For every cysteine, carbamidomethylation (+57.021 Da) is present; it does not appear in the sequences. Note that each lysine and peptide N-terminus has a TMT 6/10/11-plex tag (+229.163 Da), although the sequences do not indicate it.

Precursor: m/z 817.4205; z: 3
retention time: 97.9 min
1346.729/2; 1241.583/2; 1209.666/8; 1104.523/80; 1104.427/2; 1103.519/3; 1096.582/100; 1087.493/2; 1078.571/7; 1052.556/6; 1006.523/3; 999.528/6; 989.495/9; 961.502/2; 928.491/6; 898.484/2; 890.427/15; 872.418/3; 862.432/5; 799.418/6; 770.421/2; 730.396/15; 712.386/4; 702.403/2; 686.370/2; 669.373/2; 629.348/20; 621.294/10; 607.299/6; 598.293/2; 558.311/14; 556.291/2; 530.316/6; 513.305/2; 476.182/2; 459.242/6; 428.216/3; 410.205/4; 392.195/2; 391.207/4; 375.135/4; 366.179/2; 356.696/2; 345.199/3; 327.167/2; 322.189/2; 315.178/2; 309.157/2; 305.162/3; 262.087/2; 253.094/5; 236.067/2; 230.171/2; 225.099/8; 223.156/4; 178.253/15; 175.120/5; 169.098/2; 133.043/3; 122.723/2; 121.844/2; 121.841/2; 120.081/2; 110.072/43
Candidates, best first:
1. DNVATCVDHIPAGTTISFFR	very strong
Mods: only the fixed ones; Molecular formula: C105[13C]4H169N28[15N]O33S; Theoretical neutral mass: 2449.2263 Da; Mass error: +5.5 ppm; Intensity explained: 85%; Bond coverage: 17 of 19; From protein: SAF domain protein (Dhaf_3274, B8G2E2)
Annotation:
  1096.582 y_10
  1104.523 b_8
  110.072 immonium H
  629.348 b_4
  890.427 b_6
  730.396 b_5
  558.311 b_3
  621.294 b_9++
  989.495 b_7
  225.099 internal DH-CO
  1209.666 y_11
  1078.571 y_10-H2O
  999.528 y_9
  459.242 b_2
  530.316 a_3
  928.491 y_8
  862.432 a_6
  175.120 y_1
  253.094 internal DH
  712.386 b_5-H2O
  375.135 internal CVD
  345.199 b_1
  305.162 y_2-NH3
  872.418 b_6-H2O
  133.043 immonium C(cam)
  428.216 internal PAGTT
  230.171 tag ion
  262.087 internal TC
  961.502 a_7
  1087.493 b_8-NH3
  1241.583 b_9
  327.167 internal PAGT
  476.182 internal TCVD
  120.081 immonium F
  702.403 a_5
  169.098 internal PA
  1346.729 y_12
  322.189 y_2
  366.179 internal DHI
  770.421 y_6
  556.291 y_4
  669.373 y_5

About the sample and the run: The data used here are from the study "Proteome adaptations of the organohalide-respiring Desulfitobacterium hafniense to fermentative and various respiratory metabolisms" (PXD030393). Sample species: Desulfitobacterium hafniense DCB-2. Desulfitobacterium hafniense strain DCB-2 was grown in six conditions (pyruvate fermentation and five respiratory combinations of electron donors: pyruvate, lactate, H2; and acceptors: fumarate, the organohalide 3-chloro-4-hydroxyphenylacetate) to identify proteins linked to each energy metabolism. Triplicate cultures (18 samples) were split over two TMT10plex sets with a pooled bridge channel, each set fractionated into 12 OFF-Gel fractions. Peptides were produced with trypsin as the protease. Acquired on Orbitrap Fusion Lumos with HCD.